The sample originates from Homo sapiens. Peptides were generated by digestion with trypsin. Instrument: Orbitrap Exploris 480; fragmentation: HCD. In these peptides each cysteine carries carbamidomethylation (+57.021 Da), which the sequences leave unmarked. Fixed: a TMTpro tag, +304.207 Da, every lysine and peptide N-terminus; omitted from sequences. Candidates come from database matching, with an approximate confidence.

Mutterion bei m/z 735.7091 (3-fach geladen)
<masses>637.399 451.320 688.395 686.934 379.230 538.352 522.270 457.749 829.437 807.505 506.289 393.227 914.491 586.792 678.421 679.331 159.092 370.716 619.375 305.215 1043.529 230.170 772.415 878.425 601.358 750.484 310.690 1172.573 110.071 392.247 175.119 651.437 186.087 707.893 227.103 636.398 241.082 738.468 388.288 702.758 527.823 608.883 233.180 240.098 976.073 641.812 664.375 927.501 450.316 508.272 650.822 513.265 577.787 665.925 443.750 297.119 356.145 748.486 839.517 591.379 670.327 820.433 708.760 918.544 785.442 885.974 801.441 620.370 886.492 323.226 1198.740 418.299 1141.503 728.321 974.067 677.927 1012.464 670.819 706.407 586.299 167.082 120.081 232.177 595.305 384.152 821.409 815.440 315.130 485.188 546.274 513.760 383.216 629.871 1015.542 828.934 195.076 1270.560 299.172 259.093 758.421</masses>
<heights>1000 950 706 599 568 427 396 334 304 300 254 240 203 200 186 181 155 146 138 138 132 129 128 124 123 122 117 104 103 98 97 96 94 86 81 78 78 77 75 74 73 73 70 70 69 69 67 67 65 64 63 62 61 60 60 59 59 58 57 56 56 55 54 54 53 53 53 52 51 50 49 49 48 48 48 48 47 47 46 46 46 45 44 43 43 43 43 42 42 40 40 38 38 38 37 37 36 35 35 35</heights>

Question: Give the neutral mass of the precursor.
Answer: 2204.105 Da, from (m/z − 1.00728) × 3.

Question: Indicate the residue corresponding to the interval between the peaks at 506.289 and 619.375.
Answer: Measured gap 113.086 versus residue mass 113.084: a match to leucine or isoleucine (L/I).

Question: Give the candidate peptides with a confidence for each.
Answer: SNLS(ph)PEEEQGLWK 99%

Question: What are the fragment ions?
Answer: 637.399 -> y2+ | 451.320 -> y1+ | 688.395 -> b4-H3PO4+ | 807.505 -> y4+ | 506.289 -> b2+ | 914.491 -> b6-H3PO4+ | 159.092 -> imm. W | 619.375 -> b3+ | 305.215 -> cleaved tag | 1043.529 -> b7-H3PO4+ | 601.358 -> b3-H2O+ | 750.484 -> y3+ | 310.690 -> y2-NH3++ | 1172.573 -> b8-H3PO4+ | 392.247 -> b1+ | 297.119 -> int EQG-H2O | 356.145 -> int PEE | 591.379 -> a3+ | 918.544 -> y5-NH3+ | 785.442 -> b5-H3PO4+ | 620.370 -> y2-NH3+ | 1141.503 -> b7+ | 1012.464 -> b6+ | 315.130 -> int EQG | 485.188 -> int PEEE | 1270.560 -> b8+ | 299.172 -> int QGL

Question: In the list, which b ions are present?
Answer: b1, b2, b3, b6, b7 and b8.

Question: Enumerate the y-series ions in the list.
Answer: y1, y2, y3 and y4.

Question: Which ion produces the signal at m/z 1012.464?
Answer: m/z 1012.464 corresponds to b6+, i.e. the first 6 residues (SNLSPE), charge 1+.